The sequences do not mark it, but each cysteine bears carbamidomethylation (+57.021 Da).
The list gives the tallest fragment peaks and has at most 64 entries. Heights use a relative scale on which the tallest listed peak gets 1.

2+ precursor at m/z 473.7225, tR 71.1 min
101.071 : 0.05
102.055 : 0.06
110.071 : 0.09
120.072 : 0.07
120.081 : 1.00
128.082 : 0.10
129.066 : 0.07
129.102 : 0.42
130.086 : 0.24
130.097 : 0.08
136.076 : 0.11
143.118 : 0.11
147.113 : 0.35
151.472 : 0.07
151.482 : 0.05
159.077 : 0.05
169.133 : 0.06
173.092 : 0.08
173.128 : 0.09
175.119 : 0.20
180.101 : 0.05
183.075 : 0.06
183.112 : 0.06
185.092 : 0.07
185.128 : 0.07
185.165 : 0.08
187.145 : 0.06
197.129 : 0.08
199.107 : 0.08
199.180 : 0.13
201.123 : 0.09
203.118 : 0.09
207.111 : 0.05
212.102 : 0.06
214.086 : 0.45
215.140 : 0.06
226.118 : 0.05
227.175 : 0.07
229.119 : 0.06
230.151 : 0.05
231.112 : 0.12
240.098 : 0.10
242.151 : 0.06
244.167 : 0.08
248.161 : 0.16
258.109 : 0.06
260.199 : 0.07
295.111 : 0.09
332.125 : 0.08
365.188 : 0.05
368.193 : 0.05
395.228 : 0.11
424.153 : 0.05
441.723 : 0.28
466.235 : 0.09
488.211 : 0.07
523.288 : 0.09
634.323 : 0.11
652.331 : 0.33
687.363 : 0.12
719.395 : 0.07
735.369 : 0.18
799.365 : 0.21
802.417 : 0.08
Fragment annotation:
101.07: immonium Q
102.06: immonium E
120.08: immonium F
129.10: y_1-H2O
130.09: y_1-NH3
147.11: y_1
230.15: y_2-H2O
231.11: b_2-CH4SO
248.16: y_2
295.11: b_2
395.23: y_3
424.15: b_3
441.72: precursor-CH4SO^2
488.21: b_4-CH4SO
523.29: y_4
634.32: y_5-H2O
652.33: y_5
735.37: y_6-CH4SO
799.37: y_6
Rank 1: FM[+15.9949]EQFTK (secure, 99%)
Mods: oxidation on M2
Molecular formula: C43H63N9O13S
Calculated mass: 945.4266 Da
Explained intensity: 51%
Backbone bonds with an ion: 6 of 6
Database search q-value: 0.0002
Protein match: Huntingtin-interacting protein 1 (HIP1, O00291)
Observed mass: 945.430 Da

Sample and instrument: Sampled organism(s): Homo sapiens. The sample: strain: HEK-293T; material: cells; genotype: Flag-CDK4 overexpression; treatment: anti-Flag immunoprecipitation; time: 48 h after transfection; extract: Flag M2-agarose pull-down, SDS-PAGE. The digesting enzyme was trypsin. MS2 spectra: HCD, acquired on Orbitrap Fusion Lumos.